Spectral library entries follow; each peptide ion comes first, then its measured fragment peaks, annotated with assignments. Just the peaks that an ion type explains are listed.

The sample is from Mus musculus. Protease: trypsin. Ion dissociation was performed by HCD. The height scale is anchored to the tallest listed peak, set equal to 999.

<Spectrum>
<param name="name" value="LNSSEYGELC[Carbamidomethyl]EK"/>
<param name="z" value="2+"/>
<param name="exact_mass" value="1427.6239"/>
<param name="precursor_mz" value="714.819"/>
<peaks>
<pt x="129.103" y="136" ion="y1-H2O"/>
<pt x="130.087" y="112" ion="y1-NH3"/>
<pt x="133.044" y="71" ion="C(cam) immonium"/>
<pt x="136.076" y="124" ion="Y immonium"/>
<pt x="147.113" y="251" ion="y1"/>
<pt x="184.072" y="74" ion="NS-H2O internal"/>
<pt x="200.139" y="82" ion="a2"/>
<pt x="202.083" y="108" ion="NS internal"/>
<pt x="211.108" y="394" ion="b2-NH3"/>
<pt x="228.135" y="741" ion="b2"/>
<pt x="436.186" y="677" ion="y3"/>
<pt x="549.271" y="576" ion="y4"/>
<pt x="678.316" y="114" ion="y5"/>
<pt x="735.336" y="936" ion="y6"/>
<pt x="898.401" y="999" ion="y7"/>
<pt x="1009.428" y="97" ion="y8-H2O"/>
<pt x="1027.440" y="479" ion="y8"/>
<pt x="1114.472" y="376" ion="y9"/>
<pt x="1201.506" y="648" ion="y10"/>
<pt x="1315.548" y="139" ion="y11"/>
</peaks>
</Spectrum>
Chance of being right: 0.99

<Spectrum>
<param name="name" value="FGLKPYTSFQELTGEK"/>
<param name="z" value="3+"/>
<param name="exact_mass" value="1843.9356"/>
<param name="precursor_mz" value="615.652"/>
<peaks>
<pt x="101.071" y="52" ion="Q immonium"/>
<pt x="120.081" y="999" ion="F immonium"/>
<pt x="129.102" y="327" ion="y1-H2O"/>
<pt x="130.086" y="46" ion="y1-NH3"/>
<pt x="136.076" y="37" ion="Y immonium"/>
<pt x="147.113" y="78" ion="y1"/>
<pt x="159.076" y="18" ion="TG internal"/>
<pt x="177.102" y="34" ion="a2"/>
<pt x="187.071" y="16" ion="GE internal"/>
<pt x="205.097" y="67" ion="b2"/>
<pt x="207.113" y="84" ion="SF-CO internal"/>
<pt x="215.139" y="25" ion="LT internal"/>
<pt x="233.128" y="60" ion="PY-CO internal"/>
<pt x="235.108" y="21" ion="SF internal"/>
<pt x="242.186" y="24" ion="LK internal"/>
<pt x="258.107" y="41" ion="QE internal"/>
<pt x="258.144" y="19" ion="y2-H2O"/>
<pt x="261.123" y="46" ion="PY internal"/>
<pt x="276.134" y="53" ion="FQ internal"/>
<pt x="276.155" y="31" ion="y2"/>
<pt x="288.118" y="30" ion="TGE internal"/>
<pt x="318.181" y="33" ion="b3"/>
<pt x="333.176" y="160" ion="y3"/>
<pt x="344.160" y="53" ion="PYT-H2O internal"/>
<pt x="362.171" y="51" ion="PYT internal"/>
<pt x="393.702" y="59" ion="y7-H2O++"/>
<pt x="395.218" y="20" ion="b7-H2O++"/>
<pt x="405.178" y="31" ion="FQE internal"/>
<pt x="416.215" y="17" ion="y4-H2O"/>
<pt x="434.224" y="213" ion="y4"/>
<pt x="446.276" y="18" ion="b4"/>
<pt x="449.203" y="26" ion="PYTS internal"/>
<pt x="547.308" y="163" ion="y5"/>
<pt x="658.344" y="50" ion="y6-H2O"/>
<pt x="676.350" y="267" ion="y6"/>
<pt x="706.392" y="48" ion="b6"/>
<pt x="786.396" y="38" ion="y7-H2O"/>
<pt x="787.383" y="195" ion="y7-NH3"/>
<pt x="789.425" y="27" ion="b7-H2O"/>
<pt x="804.408" y="170" ion="y7"/>
<pt x="807.441" y="52" ion="b7"/>
<pt x="876.462" y="81" ion="b8-H2O"/>
<pt x="894.472" y="129" ion="b8"/>
<pt x="951.477" y="80" ion="y8"/>
<pt x="1021.489" y="23" ion="y9-NH3"/>
<pt x="1038.508" y="61" ion="y9"/>
<pt x="1041.541" y="44" ion="b9"/>
<pt x="1139.557" y="18" ion="y10"/>
<pt x="1399.673" y="25" ion="y12"/>
</peaks>
</Spectrum>
Chance of being right: 0.99